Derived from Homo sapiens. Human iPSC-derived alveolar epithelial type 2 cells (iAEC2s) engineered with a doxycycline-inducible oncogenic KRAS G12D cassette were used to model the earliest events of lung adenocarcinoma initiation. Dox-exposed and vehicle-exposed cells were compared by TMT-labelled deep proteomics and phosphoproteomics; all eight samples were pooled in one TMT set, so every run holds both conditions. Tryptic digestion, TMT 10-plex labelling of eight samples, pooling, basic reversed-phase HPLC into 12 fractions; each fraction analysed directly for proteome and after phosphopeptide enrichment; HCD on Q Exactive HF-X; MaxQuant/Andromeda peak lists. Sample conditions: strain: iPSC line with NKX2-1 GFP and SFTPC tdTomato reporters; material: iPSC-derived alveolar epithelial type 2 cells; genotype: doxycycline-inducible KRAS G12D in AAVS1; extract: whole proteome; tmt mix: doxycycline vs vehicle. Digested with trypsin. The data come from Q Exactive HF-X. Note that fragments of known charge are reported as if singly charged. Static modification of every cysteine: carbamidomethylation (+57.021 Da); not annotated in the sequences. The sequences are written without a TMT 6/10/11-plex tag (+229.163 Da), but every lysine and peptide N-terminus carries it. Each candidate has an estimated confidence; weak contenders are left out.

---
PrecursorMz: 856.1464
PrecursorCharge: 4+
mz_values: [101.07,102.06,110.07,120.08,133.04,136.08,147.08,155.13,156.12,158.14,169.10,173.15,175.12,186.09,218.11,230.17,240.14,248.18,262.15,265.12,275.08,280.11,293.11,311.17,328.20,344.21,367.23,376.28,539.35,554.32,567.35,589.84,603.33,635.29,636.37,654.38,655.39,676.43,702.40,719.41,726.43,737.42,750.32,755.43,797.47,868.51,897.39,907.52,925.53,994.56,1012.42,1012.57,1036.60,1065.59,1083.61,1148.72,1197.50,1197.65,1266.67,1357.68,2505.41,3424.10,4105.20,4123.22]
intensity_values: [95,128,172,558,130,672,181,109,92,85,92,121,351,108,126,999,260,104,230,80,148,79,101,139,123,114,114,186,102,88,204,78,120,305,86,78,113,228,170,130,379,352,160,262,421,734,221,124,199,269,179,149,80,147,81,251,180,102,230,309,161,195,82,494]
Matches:
  HSLSTLGSANCFLDSLYEGQDFDCNVSR, confident, 99%
Modified residues: only the fixed ones | Molecular formula: C142[13C]4H222N39[15N]O51S2 | Calculated mass: 3420.5554 Da | Intensity explained: 62% | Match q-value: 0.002 | From protein: Heat shock 70 kDa protein 14 (HSPA14, Q0VDF9) | Organism: Homo sapiens | Measured neutral mass: 3420.556 Da
Ions assigned: {"101.07": "Imm-Q", "102.06": "Imm-E", "110.07": "Imm-H", "120.08": "Imm-F", "133.04": "Imm-C(cam)", "136.08": "Imm-Y", "175.12": "y1", "186.09": "AN internal", "230.17": "intact tag", "262.15": "y2", "265.12": "YE-CO internal", "275.08": "NC internal", "293.11": "YE internal", "367.23": "b1", "539.35": "a3", "567.35": "b3", "635.29": "y5", "636.37": "b4-H2O", "654.38": "b4", "737.42": "b5-H2O", "750.32": "y6", "755.43": "b5", "868.51": "b6", "897.39": "y7", "907.52": "b7-H2O", "925.53": "b7", "994.56": "b8-H2O", "1012.42": "y8", "1012.57": "b8", "1065.59": "b9-H2O", "1083.61": "b9", "1197.50": "y10", "1197.65": "b10", "1357.68": "b11"}